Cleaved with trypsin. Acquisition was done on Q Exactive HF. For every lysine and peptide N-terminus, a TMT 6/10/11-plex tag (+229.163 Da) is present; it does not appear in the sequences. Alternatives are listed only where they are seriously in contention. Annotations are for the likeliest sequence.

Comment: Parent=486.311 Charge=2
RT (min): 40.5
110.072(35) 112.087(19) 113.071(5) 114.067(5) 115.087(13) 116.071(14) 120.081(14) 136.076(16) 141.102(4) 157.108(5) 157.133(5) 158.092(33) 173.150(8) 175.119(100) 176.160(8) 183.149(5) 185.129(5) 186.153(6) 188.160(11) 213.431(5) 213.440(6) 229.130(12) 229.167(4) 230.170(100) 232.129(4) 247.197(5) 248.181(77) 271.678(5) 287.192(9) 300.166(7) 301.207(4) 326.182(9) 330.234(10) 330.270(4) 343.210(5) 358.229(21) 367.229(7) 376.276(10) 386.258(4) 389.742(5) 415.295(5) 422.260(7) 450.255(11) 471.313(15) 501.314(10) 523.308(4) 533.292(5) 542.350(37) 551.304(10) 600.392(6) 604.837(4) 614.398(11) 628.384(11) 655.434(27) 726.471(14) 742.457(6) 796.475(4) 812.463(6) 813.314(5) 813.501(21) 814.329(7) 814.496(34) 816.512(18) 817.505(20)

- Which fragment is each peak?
  - y1 +R, 175.119
- y5, 501.314
- y6 +I, 614.398
- b1 +Q, 358.229
- b2 +I, 471.313
- b3 +A, 542.350
- b4 +L, 655.434
- b5 +A, 726.471
- y1-H2O, 157.108
- y1-NH3, 158.092
- y2-NH3, 229.130
- y3-NH3, 300.166
- a1, 330.234
- immonium R-NH3, 112.087
- cleaved tag, 230.170

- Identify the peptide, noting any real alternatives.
  QIALAAR
Match confidence: confident

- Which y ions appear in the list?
  y1, y5 and y6.

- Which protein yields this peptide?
  Transforming acidic coiled-coil containing protein 2 (TACC2, A0A3Q2HTI7), residues 2741 to 2747; the same sequence is also encoded elsewhere (other genes: 1).

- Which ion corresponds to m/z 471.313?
  The peak at m/z 471.313 comes from b2, that is, the first 2 residues (QI), charge 1+.